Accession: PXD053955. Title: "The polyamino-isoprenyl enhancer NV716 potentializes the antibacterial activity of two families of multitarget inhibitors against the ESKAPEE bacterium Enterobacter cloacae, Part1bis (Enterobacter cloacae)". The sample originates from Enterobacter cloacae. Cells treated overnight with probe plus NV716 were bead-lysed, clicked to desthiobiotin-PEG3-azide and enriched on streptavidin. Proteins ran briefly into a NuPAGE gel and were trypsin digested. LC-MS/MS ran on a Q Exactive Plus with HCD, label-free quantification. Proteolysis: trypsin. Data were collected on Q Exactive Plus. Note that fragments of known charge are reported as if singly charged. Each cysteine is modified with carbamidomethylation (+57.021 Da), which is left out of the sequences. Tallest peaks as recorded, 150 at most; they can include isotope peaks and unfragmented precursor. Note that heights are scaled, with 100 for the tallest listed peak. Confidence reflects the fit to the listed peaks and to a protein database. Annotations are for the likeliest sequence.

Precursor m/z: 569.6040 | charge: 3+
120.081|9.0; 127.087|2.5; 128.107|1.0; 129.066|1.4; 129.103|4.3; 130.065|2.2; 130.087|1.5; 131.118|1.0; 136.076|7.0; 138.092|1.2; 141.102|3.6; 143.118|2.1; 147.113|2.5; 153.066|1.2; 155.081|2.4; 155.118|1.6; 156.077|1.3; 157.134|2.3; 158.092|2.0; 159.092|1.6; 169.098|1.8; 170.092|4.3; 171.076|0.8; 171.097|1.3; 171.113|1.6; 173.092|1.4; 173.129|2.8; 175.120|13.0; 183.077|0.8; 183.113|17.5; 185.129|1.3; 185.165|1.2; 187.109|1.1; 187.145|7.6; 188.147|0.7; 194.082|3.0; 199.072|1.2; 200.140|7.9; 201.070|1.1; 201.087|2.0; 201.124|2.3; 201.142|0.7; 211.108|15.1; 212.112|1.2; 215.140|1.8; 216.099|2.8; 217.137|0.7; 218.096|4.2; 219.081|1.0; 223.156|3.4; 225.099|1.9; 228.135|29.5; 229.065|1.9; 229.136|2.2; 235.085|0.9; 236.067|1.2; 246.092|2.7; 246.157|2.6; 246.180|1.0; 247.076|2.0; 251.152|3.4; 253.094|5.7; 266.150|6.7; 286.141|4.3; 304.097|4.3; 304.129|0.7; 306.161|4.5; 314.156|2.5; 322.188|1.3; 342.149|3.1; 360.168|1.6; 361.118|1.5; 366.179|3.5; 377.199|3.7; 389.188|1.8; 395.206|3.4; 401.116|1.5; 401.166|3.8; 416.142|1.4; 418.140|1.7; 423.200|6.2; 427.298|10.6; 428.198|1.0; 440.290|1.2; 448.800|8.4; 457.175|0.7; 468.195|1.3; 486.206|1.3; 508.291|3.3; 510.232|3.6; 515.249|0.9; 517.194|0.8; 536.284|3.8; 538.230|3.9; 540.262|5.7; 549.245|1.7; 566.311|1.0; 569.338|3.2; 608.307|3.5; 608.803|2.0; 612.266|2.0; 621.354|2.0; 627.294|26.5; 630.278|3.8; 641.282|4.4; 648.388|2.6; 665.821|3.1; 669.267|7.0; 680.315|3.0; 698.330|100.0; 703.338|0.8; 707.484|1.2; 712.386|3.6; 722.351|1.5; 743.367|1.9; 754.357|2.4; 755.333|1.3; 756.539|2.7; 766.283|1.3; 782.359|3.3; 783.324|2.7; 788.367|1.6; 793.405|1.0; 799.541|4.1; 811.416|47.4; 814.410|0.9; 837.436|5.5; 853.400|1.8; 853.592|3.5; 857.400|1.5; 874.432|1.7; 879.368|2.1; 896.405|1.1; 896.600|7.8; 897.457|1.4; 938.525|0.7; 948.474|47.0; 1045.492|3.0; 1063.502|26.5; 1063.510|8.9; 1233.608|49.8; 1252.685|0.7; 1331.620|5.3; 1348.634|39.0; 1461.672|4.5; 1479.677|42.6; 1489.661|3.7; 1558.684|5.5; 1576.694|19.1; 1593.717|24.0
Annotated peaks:
136.076 → imm(Y)
143.118 → int. GL-CO
157.134 → int. IA-CO
158.092 → y1-NH3+
171.113 → int. GL
175.120 → y1+
185.129 → int. IA
200.140 → a2+
211.108 → b2-NH3+
212.112 → b2-NH3+ isotope
218.096 → int. NM-CO
219.081 → int. MD-CO
223.156 → int. HI-CO
225.099 → int. DH-CO
228.135 → b2+
229.136 → b2+ isotope
246.092 → int. NM
246.157 → y2+
247.076 → int. MD
251.152 → int. HI
253.094 → int. DH
286.141 → int. DGL
304.097 → int. MDG
322.188 → int. HIA
342.149 → b3-NH3+
360.168 → y3-NH3+
361.118 → int. NMD
366.179 → int. LDH
377.199 → y3+
401.166 → int. DGLD
418.140 → int. NMDG
423.200 → int. GLDH
457.175 → b4-NH3+
540.262 → y4+
608.307 → y11-H2O++
608.803 → y11-H2O++ isotope
627.294 → y5+
680.315 → y6-H2O+
698.330 → y6+
793.405 → y7-H2O+
811.416 → y7+
879.368 → b8-NH3+
948.474 → y8+
1045.492 → y9-H2O+
1063.502 → y9+
1233.608 → y11+
1331.620 → y12-NH3+
1348.634 → y12+
1479.677 → y13+
1576.694 → y14-NH3+
1593.717 → y14+
What it could be: {"LNMDGLDHIASYMAR": 0.99}
PTMs: none
Chemical formula: C72H115N21O23S2
Source protein: Glutathione transferase GstA (gstA, A0A7H8UI24)
Residues: 170-184
Taxon: Enterobacter cloacae
Order taken from the database: G5-L6